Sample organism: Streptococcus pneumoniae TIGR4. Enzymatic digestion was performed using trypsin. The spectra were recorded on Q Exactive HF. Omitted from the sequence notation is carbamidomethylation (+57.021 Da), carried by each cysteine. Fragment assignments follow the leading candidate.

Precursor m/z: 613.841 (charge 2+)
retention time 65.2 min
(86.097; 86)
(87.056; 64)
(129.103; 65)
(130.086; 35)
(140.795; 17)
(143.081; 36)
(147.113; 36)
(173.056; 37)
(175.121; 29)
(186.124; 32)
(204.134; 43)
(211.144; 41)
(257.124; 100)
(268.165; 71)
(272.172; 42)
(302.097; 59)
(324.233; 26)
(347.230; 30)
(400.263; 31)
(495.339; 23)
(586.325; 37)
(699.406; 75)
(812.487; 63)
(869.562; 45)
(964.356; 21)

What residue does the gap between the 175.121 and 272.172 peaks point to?
The spacing of 97.051 matches proline (P), whose residue mass is 97.053.

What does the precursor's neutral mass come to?
Computed: 1225.667 Da. Method: (m/z − 1.00728) × 2.

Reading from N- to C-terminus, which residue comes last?
That is arginine (R).

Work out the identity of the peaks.
175.121 = y(1) +R | 272.172 = y(2) +P | 586.325 = y(5) +NSI | 699.406 = y(6) +I | 812.487 = y(7) +L | 173.056 = b(2) +GD | 302.097 = b(3) +E | 86.097 = Imm-L/I | 87.056 = Imm-N

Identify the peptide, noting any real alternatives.
GDEILINSIPR, 0.99

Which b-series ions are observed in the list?
b2 and b3.

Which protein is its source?
UPF0210 protein SP_0239 (SP_0239, Q97ST4), residues 125 to 135.